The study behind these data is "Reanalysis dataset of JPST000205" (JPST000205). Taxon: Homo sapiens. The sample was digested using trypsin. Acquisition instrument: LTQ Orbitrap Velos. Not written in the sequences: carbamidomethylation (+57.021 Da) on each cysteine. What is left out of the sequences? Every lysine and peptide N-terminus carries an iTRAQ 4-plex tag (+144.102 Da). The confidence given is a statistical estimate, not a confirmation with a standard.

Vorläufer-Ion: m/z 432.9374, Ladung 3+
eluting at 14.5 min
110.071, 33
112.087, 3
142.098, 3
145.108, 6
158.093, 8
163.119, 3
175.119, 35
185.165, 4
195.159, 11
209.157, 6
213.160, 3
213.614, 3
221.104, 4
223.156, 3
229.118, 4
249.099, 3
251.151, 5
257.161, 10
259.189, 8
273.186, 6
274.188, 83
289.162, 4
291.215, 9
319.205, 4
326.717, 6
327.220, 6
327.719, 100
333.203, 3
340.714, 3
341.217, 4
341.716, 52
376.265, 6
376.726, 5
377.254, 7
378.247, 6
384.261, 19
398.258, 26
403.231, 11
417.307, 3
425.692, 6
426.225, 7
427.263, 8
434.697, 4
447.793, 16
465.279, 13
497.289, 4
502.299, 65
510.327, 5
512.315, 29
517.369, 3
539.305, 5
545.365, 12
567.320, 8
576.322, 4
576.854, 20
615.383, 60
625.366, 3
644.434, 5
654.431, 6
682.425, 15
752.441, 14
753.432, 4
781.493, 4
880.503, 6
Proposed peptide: KQHLVEVR (99%)
PTMs: only the fixed ones | Molecular formula: C52[13C]6H101N17[15N]2O14 | Calculated monoisotopic mass: 1295.7917 Da | Matched intensity: 65% | Bond coverage: 7 of 7 | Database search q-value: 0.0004 | Organism: Homo sapiens
Fragment matches:
ion	m/z
Imm-H	110.07
Imm-R-NH3	112.09
whole tag	145.11
y1-NH3	158.09
y1	175.12
internal LV-CO	185.17
b1^2+	209.16
internal LV	213.16
internal HL-CO	223.16
internal VE	229.12
internal HL	251.15
y2-NH3	257.16
b2^2+	273.19
y2	274.19
b3-NH3^2+	333.20
b3^2+	341.72
y6^2+	376.73
b4^2+	398.26
y3	403.23
b1	417.31
parent-NH3^3+	427.26
b5^2+	447.79
y4	502.30
b6^2+	512.32
a2	517.37
b2	545.37
y5	615.38
a3	654.43
b3	682.43
y6	752.44
y6 isotope	753.43
y7	880.50